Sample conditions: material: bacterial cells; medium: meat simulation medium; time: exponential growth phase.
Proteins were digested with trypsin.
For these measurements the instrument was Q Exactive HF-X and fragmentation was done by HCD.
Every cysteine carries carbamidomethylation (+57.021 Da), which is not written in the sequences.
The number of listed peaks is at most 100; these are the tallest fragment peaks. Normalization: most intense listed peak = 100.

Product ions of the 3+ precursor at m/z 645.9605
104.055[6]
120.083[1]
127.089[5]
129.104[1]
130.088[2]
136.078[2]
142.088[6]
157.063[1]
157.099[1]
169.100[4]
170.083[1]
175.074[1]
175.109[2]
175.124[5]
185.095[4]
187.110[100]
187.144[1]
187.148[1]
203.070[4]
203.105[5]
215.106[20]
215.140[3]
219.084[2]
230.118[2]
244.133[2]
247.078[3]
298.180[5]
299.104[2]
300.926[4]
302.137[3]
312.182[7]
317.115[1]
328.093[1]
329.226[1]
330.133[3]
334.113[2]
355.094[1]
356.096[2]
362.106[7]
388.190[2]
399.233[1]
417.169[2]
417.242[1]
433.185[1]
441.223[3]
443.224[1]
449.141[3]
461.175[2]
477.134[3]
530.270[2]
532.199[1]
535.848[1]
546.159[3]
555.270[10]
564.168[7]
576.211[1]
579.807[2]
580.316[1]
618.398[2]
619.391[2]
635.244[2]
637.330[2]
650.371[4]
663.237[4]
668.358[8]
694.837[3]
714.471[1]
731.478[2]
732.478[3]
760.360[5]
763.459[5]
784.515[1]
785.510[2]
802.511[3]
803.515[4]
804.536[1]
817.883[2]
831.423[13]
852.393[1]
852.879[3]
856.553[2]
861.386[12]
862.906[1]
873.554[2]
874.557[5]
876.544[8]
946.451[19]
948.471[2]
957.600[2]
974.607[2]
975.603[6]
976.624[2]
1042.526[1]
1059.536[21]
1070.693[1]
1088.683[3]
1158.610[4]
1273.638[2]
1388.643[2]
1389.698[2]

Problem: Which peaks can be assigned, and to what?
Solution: 175.124 [y1]; 312.182 [y2]; 441.223 [y3]; 555.270 [y4]; 668.358 [y5]; 831.423 [y6]; 946.451 [y7]; 1059.536 [y8]; 530.270 [y8^2]; 1158.610 [y9]; 579.807 [y9^2]; 1273.638 [y10]; 637.330 [y10^2]; 694.837 [y11^2]; 760.360 [y12^2]; 861.386 [y14^2]; 215.106 [b2]; 302.137 [b3]; 417.169 [b4]; 663.237 [b6]; 852.393 [y14-H2O^2]; 852.879 [y14-NH3^2]; 187.110 [a2]; 635.244 [a6]; 175.074 [internal SD-CO]; 203.070 [internal SD]; 219.084 [internal DM-CO]; 247.078 [internal DM]; 330.133 [internal DDV]; 334.113 [internal SDM]; 362.106 [internal DMD]; 433.185 [internal VSDM]; 449.141 [internal SDMD]; 461.175 [internal MDDV]; 477.134 [internal DMDD]; 104.055 [imm(M)]; 136.078 [imm(Y)]

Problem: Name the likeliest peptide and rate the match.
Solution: DVSDMDDVLDYLNEHR
Chance of being right: 0.99

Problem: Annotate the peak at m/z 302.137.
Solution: Ion: b3. m/z: 302.137. Corresponds to the first 3 residues (DVS), charge 1+.

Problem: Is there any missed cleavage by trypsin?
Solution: No, none.

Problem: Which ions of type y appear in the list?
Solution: y1, y2, y3, y4, y5, y6, y7, y8, y9, y10, y11, y12 and y14.